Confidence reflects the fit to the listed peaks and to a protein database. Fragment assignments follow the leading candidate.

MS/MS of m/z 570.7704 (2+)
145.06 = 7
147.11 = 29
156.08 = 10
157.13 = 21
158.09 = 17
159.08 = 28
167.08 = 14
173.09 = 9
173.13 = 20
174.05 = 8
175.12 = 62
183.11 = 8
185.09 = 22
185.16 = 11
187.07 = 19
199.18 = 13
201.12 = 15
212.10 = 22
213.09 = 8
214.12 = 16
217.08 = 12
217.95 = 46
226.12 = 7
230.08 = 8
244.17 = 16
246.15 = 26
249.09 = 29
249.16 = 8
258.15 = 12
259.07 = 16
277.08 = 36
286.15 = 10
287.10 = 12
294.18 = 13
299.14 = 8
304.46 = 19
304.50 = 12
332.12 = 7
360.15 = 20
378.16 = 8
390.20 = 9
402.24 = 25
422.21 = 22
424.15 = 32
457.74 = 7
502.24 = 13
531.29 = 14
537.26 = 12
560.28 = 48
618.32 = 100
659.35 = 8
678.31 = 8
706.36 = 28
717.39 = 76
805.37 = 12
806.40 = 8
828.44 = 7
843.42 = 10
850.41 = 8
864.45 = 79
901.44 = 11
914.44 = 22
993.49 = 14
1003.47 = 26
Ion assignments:
  175.12 y1 +R
  402.24 y3 +VQ
  531.29 y4 +E
  618.32 y5 +S
  717.39 y6 +V
  864.45 y7 +F
  993.49 y8 +E
  277.08 b2 +M[Oxidation]E
  424.15 b3 +F
  158.09 y1-NH3
  286.15 y2-NH3
  213.09 b2-CH4SO
  259.07 b2-H2O
  360.15 b3-CH4SO
  249.09 a2
Peptide: M[Oxidation]EFVSEVQR
Estimated probability: 99%
Elemental formula: C48H77N13O17S
Calculated mass: 1139.5281 Da
Error: -1.6 ppm
Explained intensity: 42%
Backbone bonds with an ion: 7 of 8
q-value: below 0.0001
Protein: Small ribosomal subunit protein mS26 (MRPS26, Q9BYN8)
Taxon: Homo sapiens
Order taken from the database: V7-Q8

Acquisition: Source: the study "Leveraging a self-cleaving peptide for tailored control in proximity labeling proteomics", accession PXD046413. The sample is from Homo sapiens. The sample: material: cells; extract: streptavidin pull-down of biotinylated proteins. Proteolysis was carried out with trypsin. Acquisition was done on Q Exactive HF. The peak lists were processed by MaxQuant, which moves fragments of known charge to their 1+ m/z.